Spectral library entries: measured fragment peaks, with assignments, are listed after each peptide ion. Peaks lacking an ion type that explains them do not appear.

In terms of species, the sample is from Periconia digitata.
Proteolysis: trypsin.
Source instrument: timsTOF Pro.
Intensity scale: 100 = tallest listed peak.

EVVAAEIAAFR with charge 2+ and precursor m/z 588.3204
* [848.4600, 100] y(8)
* [777.4200, 83] y(7)
* [706.3830, 62] y(6)
* [947.5270, 46] y(9)
* [577.3450, 28] y(5)
* [464.2560, 13] y(4)
* [399.2160, 4] b(4)
* [272.1220, 3] internal AAE
* [310.1760, 3] b(3)-18
* [688.3690, 3] y(6)-18
* [381.2120, 3] b(4)-18
* [452.2480, 3] b(5)-18
* [328.1880, 2] b(3)
* [229.1150, 1] b(2)
How sure: 99%

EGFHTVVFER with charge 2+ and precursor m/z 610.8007
* [1220.5930, 100] parent
* [750.4110, 14] y(6)
* [887.4610, 11] y(7)
* [550.2910, 9] y(4)
* [1091.5750, 7] y(9)
* [435.2290, 5] y(7)-18^2
* [649.3650, 4] y(5)
* [572.2470, 4] b(5)
* [869.4490, 2] y(7)-18
* [471.1940, 2] b(4)
* [899.4340, 1] b(8)-18
How sure: 99%